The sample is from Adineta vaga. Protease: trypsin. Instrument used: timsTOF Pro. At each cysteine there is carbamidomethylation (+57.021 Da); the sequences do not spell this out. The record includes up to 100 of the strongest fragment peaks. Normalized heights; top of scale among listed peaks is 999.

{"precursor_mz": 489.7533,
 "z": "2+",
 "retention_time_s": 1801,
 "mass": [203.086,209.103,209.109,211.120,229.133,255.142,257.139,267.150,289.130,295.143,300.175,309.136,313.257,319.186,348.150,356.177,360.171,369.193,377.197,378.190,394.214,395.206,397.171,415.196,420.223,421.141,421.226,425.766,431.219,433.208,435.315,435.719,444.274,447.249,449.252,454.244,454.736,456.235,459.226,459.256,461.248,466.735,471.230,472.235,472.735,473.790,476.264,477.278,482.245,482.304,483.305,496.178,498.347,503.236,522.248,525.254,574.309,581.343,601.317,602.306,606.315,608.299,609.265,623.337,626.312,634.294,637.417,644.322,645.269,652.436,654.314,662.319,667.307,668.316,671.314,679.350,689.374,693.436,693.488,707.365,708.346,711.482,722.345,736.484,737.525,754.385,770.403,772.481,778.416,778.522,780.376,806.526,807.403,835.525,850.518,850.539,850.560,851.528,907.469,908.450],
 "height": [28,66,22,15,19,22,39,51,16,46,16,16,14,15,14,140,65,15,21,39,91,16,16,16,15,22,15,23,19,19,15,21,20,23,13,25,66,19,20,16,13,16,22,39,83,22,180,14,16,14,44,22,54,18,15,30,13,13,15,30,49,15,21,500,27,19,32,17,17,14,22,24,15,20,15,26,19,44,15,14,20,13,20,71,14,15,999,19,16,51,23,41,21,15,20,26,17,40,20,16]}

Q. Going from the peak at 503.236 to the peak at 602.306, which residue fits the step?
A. Delta = 99.070; match: valine (V) (residue mass 99.068).

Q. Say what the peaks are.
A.
377.197,y_3
476.264,y_4
623.337,y_5
770.403,y_6
907.469,y_7
209.103,b_2
356.177,b_3
503.236,b_4
602.306,b_5
229.133,y_2-NH3
360.171,y_3-NH3
606.315,y_5-NH3
203.086,MA internal
267.150,FF-CO internal
295.143,FF internal
394.214,FFV internal
525.254,FFVM internal

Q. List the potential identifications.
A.
  AHFFVMAR 98%

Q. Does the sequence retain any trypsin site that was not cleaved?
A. No missed sites.

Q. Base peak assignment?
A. For m/z 770.403, the assignment is y_6: the last 6 residues (FFVMAR), charge 1+.